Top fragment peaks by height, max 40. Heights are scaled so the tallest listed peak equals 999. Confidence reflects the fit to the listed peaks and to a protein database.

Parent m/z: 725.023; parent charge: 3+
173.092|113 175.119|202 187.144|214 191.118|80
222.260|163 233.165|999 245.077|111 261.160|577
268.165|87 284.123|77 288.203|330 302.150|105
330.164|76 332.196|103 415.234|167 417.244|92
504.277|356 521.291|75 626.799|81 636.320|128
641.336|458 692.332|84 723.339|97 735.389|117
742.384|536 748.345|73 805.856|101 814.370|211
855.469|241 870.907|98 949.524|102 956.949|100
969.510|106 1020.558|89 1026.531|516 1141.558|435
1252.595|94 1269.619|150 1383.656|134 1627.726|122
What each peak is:
* 175.12 = y1 +R
* 288.20 = y2 +L
* 417.24 = y3 +E
* 504.28 = y4 +S
* 641.34 = y5 +H
* 742.38 = y6 +T
* 855.47 = y7 +L
* 969.51 = y8 +N
* 1026.53 = y9 +G
* 1141.56 = y10 +D
* 1269.62 = y11 +Q
* 1383.66 = y12 +N
* 692.33 = y12++
* 1627.73 = y14 +DE
* 814.37 = y14++
* 870.91 = y15++ +I
* 956.95 = y17++ +AT
* 261.16 = b2 +LF
* 332.20 = b3 +A
* 1252.60 = y11-NH3
* 626.80 = y11-NH3++
* 748.35 = y13-NH3++
* 805.86 = y14-NH3++
* 415.23 = b4-H2O
* 233.17 = a2
* 173.09 = int. AT
* 245.08 = int. DE
* 330.16 = int. TID
Likeliest peptide: LFATIDENQDGNLTHSELR (very strong, 99%)
Molecular formula: C92H145N27O34
Backbone bonds with an ion: 16 of 18
Protein match: Vacuolar cation/proton exchanger 4 (KK1_026833, A0A151S9E7)
Protein's organism: Cajanus cajan
Order taken from the database: L1-F2, D6-E7

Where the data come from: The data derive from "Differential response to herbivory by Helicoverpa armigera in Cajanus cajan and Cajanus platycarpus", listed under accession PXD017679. Sample source (organism): Cajanus cajan. Sample details: material: leaf. The proteins underwent trypsin digestion. What were the spectra measured on? Q Exactive HF.